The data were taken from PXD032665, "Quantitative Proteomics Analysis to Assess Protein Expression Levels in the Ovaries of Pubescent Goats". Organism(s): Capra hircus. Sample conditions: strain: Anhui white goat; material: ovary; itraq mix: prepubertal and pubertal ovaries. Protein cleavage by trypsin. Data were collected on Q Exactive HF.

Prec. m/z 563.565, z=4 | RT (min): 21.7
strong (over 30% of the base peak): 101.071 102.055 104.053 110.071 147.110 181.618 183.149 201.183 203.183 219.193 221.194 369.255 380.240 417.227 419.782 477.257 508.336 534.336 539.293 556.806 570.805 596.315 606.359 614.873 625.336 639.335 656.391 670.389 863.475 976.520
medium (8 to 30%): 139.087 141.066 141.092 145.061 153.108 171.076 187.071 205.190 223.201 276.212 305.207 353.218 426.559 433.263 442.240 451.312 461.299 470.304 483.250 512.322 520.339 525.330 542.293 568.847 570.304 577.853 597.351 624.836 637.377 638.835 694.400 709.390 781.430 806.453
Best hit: (itraq8)-K(itraq8)TTQSGQMSGEGK(itraq8)
Assignment confidence: very strong, 99%
PTMs: an iTRAQ 8-plex tag on the N-terminus, an iTRAQ 8-plex tag on K1 and an iTRAQ 8-plex tag on K13
Elemental formula: C73[13C]21H163N26[15N]3O31S
Protein match: Cleavage and polyadenylation specificity factor subunit 6 (CPSF6, A0A452E5B8)
Location: 173-185
Species: Capra hircus
Observed mass: 2250.231 Da
Order not fixed by the main ion series: none
Fragment ions: 451.312 (y1 +K(itraq8)) | 508.336 (y2 +G) | 637.377 (y3 +E) | 694.400 (y4 +G) | 781.430 (y5 +S) | 369.255 (b1^2 +(itraq8)-K(itraq8)) | 419.782 (b2^2 +T) | 470.304 (b3^2 +T) | 534.336 (b4^2 +Q) | 577.853 (b5^2 +S) | 606.359 (b6^2 +G) | 670.389 (b7^2 +Q) | 461.299 (b3-H2O^2) | 525.330 (b4-H2O^2) | 568.847 (b5-H2O^2) | 597.351 (b6-H2O^2) | 101.071 (imm(Q)) | 102.055 (imm(E)) | 104.053 (imm(M))